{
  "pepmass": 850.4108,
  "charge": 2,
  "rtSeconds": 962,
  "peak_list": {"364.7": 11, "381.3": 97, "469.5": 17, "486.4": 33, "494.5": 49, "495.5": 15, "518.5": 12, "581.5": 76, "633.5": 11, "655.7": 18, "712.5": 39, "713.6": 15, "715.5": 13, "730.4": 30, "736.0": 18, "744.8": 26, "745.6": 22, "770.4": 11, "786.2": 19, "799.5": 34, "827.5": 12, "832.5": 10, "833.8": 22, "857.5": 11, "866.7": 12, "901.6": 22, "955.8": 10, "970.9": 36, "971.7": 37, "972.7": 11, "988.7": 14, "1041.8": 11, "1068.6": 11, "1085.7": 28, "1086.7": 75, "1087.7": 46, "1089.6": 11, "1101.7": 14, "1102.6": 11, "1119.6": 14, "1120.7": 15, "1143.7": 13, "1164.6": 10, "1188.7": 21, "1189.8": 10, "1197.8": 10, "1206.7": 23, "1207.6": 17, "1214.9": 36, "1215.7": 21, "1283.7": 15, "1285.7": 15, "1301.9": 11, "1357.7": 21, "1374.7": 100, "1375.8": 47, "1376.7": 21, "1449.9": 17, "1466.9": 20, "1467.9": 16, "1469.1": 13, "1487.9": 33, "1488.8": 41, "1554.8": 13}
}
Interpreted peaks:
| m/z | ion |
|---|---|
| 381.3 | y(3) |
| 494.5 | y(4) |
| 581.5 | y(5) |
| 712.5 | y(6) |
| 799.5 | y(7) |
| 970.9 | y(9) |
| 1085.7 | y(10) |
| 1214.9 | y(11) |
| 1374.7 | y(12) |
| 1487.9 | y(13) |
| 744.8 | y(13)++ |
| 486.4 | b(4) |
| 730.4 | b(6) |
| 901.6 | b(8) |
| 988.7 | b(9) |
| 1119.6 | b(10) |
| 1206.7 | b(11) |
| 1466.9 | b(13) |
| 1068.6 | y(10)-NH3 |
| 1357.7 | y(12)-NH3 |
| 827.5 | b(7)-NH3 |
| 1101.7 | b(10)-H2O |
| 1188.7 | b(11)-H2O |
| 1301.9 | b(12)-H2O |
| 1449.9 | b(13)-NH3 |
| 495.5 | y(4) 13C |
| 713.6 | y(6) 13C |
| 1189.8 | b(11)-H2O 13C |
| 1207.6 | b(11) 13C |
| 1375.8 | y(12) 13C |
| 1467.9 | b(13) 13C |
Top candidate: VIIC[+57.0215]EDNGSMSIFSK
P(correct): 99%
Lower-ranked matches: none in contention
Modified residues: carbamidomethylation on C4
Calculated monoisotopic mass: 1698.7957 Da
Share of listed intensity explained: 61%
Cleavages seen: 11 of 14
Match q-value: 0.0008
From protein: Methylosome protein 50 (A0A8R2AGF2)
Position in protein: 94-108
Organism: Bombyx mori
Measured neutral mass: 1698.807 Da

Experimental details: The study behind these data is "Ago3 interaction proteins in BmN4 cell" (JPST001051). Sample organism: Bombyx mori. Sample details: strain: BmN4; material: cell lysate; extract: anti-Ago3 immunoprecipitate. Protease: trypsin. MS instrument: LTQ Orbitrap Velos | fragmentation: CID. MS2 resolution: low (0.5 m/z tolerance).